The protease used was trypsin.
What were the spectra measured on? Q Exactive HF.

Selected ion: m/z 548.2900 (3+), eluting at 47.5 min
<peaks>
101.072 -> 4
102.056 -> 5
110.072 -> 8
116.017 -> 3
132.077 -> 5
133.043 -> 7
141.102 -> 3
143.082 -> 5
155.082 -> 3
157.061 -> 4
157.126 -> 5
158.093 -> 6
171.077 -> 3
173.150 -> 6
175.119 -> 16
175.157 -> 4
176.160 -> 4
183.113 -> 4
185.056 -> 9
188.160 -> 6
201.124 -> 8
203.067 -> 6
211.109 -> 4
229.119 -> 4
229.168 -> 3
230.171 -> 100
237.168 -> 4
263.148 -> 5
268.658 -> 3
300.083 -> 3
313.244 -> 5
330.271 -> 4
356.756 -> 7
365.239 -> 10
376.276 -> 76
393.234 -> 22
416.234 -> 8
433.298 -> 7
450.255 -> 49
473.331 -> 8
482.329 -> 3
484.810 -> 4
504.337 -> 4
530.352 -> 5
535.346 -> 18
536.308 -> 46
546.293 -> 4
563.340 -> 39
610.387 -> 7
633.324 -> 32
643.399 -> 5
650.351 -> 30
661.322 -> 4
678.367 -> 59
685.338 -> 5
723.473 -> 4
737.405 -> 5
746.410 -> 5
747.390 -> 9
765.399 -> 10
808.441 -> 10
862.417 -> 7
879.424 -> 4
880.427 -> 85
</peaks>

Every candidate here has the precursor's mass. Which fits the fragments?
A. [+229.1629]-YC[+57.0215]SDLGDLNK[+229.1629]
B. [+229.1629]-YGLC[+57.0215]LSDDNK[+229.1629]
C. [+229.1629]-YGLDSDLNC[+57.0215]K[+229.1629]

Final answer: C, [+229.1629]-YGLDSDLNC[+57.0215]K[+229.1629].

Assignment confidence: very strong, 99%
Fragment ions: y1 = 376.28, y2 = 536.31, y2++ = 268.66, y3 = 650.35, b1 = 393.23, b2 = 450.26, b3 = 563.34, b4 = 678.37, b5 = 765.40, b6 = 880.43, y3-NH3 = 633.32, y4-NH3 = 746.41, b5-H2O = 747.39, b6-H2O = 862.42, a1 = 365.24, a3 = 535.35, a5 = 737.41, int DS-H2O = 185.06, int LD-CO = 201.12, int DS = 203.07, int LD = 229.12, imm(C(cam)) = 133.04, intact tag = 230.17